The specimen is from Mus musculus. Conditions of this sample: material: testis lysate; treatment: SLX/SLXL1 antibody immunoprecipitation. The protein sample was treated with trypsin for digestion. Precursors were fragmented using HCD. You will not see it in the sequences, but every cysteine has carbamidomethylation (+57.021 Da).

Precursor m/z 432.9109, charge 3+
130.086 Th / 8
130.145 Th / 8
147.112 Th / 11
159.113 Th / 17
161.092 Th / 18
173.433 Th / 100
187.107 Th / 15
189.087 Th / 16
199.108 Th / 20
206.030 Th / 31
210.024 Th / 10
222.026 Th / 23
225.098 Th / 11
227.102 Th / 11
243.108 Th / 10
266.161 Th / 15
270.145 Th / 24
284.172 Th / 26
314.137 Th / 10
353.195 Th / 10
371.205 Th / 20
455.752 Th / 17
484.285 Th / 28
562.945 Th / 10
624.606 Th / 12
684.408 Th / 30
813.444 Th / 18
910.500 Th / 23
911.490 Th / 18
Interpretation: TSVVPESILSHK
Confidence: very high, 99%
Calculated monoisotopic mass: 1295.7085 Da; Error: +1.8 ppm; Bond coverage: 8 of 11; Residues whose order the peaks leave open: T1-S2, S7-I8
Fragment ions:
130.086 Th / 8 = y1-NH3+
130.145 Th / 8 = n/a
147.112 Th / 11 = y1+
159.113 Th / 17 = SV-CO internal
161.092 Th / 18 = a2+
173.433 Th / 100 = n/a
187.107 Th / 15 = SV internal
189.087 Th / 16 = b2+
199.108 Th / 20 = PE-CO internal
206.030 Th / 31 = n/a
210.024 Th / 10 = n/a
222.026 Th / 23 = n/a
225.098 Th / 11 = SH internal
227.102 Th / 11 = PE internal
243.108 Th / 10 = n/a
266.161 Th / 15 = y2-H2O+
270.145 Th / 24 = b3-H2O+
284.172 Th / 26 = y2+
314.137 Th / 10 = PES internal
353.195 Th / 10 = y3-H2O+
371.205 Th / 20 = y3+
455.752 Th / 17 = y8++
484.285 Th / 28 = b5+
562.945 Th / 10 = n/a
624.606 Th / 12 = n/a
684.408 Th / 30 = y6+
813.444 Th / 18 = b8+
910.500 Th / 23 = y8+
911.490 Th / 18 = n/a